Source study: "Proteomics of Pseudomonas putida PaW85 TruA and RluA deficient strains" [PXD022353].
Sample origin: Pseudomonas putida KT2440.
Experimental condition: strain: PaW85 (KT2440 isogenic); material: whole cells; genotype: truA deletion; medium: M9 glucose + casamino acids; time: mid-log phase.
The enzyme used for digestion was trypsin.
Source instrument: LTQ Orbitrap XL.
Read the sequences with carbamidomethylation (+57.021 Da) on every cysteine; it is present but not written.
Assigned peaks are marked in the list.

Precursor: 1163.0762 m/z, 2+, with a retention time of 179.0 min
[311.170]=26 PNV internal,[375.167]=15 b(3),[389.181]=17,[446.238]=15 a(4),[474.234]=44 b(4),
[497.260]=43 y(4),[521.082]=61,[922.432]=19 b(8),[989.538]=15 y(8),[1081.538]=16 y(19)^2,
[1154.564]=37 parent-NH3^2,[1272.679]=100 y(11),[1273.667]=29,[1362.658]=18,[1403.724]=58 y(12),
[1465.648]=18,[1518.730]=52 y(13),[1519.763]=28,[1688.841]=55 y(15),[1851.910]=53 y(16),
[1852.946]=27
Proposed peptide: YPNVYGIDMPSVHELIAHNR
Confidence in the match: 0.90
Also possible: n/a
PTMs: none
Molecular formula: C104H157N29O30S
Monoisotopic mass: 2324.1372 Da
Precursor mass error: +0.3 ppm
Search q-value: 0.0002
Organism: Pseudomonas putida
Stretches of unproven order: P2-N3, G6-I7, P10-V12, H13-I16, A17-R20